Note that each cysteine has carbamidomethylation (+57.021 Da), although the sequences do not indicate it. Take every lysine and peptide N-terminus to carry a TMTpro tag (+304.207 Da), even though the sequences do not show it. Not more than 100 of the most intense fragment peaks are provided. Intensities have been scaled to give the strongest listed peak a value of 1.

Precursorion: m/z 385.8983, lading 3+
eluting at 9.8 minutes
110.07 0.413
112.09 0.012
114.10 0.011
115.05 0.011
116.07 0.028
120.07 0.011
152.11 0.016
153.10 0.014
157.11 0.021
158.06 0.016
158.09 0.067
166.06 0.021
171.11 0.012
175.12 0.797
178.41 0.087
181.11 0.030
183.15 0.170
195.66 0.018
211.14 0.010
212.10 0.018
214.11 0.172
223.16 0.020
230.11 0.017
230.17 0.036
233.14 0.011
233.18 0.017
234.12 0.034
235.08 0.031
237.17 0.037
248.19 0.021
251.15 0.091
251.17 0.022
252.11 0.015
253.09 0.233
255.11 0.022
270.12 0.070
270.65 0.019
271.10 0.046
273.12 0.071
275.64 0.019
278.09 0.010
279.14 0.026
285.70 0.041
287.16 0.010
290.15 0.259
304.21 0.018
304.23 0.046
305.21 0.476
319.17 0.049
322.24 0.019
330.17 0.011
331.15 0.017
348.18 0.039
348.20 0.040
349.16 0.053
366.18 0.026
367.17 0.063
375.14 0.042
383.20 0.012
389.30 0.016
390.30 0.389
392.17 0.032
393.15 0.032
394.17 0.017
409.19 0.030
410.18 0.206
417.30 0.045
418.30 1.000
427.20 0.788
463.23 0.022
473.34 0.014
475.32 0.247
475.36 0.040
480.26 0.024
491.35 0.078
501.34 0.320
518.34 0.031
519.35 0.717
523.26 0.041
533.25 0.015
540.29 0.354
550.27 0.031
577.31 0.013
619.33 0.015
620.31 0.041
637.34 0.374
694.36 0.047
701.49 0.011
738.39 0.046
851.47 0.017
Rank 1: LTPIHDR
ID confidence: 99%
Mods: only the fixed ones
Chemical formula: C45[13C]7H87N13[15N]2O14
Monoisotopic mass: 1154.6732 Da
Precursor mass error: -0.2 ppm
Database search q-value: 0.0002
Protein: Proteasome subunit beta type-6 (PSMB6, P28072)
Protein's organism: Homo sapiens
Peak identities:
m/z 418.30: b1
m/z 175.12: y1
m/z 427.20: y3
m/z 519.35: b2
m/z 305.21: cleaved tag
m/z 110.07: imm(H)
m/z 390.30: a1
m/z 637.34: y5
m/z 540.29: y4
m/z 501.34: b2-18
m/z 290.15: y2
m/z 253.09: int. HD
m/z 410.18: y3-17
m/z 214.11: y3(2+)
m/z 183.15: int. PI-28
m/z 251.15: int. IH
m/z 491.35: a2
m/z 273.12: y2-17
m/z 158.09: y1-17
m/z 319.17: y5(2+)
m/z 738.39: y6
m/z 620.31: y5-17
m/z 523.26: y4-17
m/z 348.20: int. PIH
m/z 409.19: y3-18
m/z 366.18: int. IHD
m/z 463.23: int. PIHD
m/z 157.11: y1-18
m/z 223.16: int. IH-28
m/z 270.65: y4(2+)
m/z 619.33: y5-18
m/z 112.09: imm(R-17)
m/z 211.14: int. PI

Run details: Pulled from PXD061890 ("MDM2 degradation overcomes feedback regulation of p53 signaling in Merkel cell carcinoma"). The origin of the sample is Homo sapiens. The study tests whether degrading MDM2 (KTX-049, KT-253) activates p53 more potently than inhibiting it (DS-3032) in Merkel cell carcinoma. In this dataset, virus-positive MCC cell lines MKL-1 and WaGa were treated in triplicate with DMSO, KTX-049 or DS-3032 for 1 or 24 h. Their proteomes were profiled by TMT multiplexing, with each run being one fraction of a cell-line plex. The peptides result from digestion with trypsin. Fragment spectra were generated by HCD and measured on Orbitrap Fusion Lumos.